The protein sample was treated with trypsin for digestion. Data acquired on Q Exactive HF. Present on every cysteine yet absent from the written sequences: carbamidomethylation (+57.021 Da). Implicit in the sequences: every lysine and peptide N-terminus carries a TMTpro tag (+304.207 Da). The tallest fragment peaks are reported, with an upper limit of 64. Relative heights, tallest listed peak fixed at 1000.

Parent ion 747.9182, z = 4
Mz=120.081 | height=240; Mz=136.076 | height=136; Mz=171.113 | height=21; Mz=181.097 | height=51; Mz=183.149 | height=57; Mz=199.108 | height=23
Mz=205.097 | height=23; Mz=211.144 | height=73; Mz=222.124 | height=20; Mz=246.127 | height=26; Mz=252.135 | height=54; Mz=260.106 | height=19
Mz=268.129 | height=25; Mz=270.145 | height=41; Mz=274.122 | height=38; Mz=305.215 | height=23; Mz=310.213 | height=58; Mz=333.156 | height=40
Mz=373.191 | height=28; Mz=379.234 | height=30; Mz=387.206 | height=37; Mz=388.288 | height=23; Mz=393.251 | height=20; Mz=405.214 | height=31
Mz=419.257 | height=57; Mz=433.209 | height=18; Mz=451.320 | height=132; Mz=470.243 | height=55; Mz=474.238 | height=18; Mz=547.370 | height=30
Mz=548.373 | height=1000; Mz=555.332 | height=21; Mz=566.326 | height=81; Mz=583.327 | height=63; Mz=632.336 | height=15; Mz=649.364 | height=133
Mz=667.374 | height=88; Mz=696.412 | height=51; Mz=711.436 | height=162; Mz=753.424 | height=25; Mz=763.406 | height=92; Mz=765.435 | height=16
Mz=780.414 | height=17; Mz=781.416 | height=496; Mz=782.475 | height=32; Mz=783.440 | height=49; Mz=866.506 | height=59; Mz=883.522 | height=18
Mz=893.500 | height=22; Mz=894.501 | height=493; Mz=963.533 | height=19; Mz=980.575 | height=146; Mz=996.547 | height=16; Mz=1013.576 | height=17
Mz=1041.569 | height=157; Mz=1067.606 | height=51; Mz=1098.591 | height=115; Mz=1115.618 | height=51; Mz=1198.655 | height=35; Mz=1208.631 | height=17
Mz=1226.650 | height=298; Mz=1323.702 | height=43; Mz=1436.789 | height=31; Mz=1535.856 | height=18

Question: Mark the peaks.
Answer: 451.320: y1 | 548.373: y2 | 711.436: y3 | 782.475: y4 | 883.522: y5 | 980.575: y6 | 1067.606: y7 | 419.257: b1 | 566.326: b2 | 667.374: b3 | 781.416: b4 | 894.501: b5 | 1041.569: b6 | 1098.591: b7 | 1226.650: b8 | 1323.702: b9 | 1436.789: b10 | 1535.856: b11 | 649.364: b3-H2O | 763.406: b4-H2O | 1208.631: b8-H2O | 753.424: a4 | 866.506: a5 | 1013.576: a6 | 1198.655: a8 | 171.113: int(PT-CO) | 181.097: int(PT-H2O) | 183.149: int(PL-CO) | 199.108: int(PT) | 205.097: int(FG) | 211.144: int(PL) | 246.127: int(CL-CO) | 252.135: int(PTA-H2O) | 260.106: int(VC) | 270.145: int(PTA) | 274.122: int(CL) | 310.213: int(PLV) | 333.156: int(FGQ) | 373.191: int(LVC) | 387.206: int(CLL) | 433.209: int(PTAY) | 470.243: int(PLVC) | 474.238: int(CLLS) | 583.327: int(PLVCL) | 696.412: int(PLVCLL) | 120.081: imm F | 136.076: imm Y | 305.215: whole tag

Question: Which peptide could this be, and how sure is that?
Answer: NFTNLFGQPLVCLLSPTAYPK - secure, 99%

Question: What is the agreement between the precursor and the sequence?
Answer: Against the calculated m/z of 747.9183, the error is -0.1 ppm.

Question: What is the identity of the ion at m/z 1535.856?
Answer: The identity of the m/z 1535.856 peak is b11: the first 11 residues (NFTNLFGQPLV), charge 1+.

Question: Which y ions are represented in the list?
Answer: y1, y2, y3, y4, y5, y6 and y7.

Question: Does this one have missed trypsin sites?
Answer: None were missed.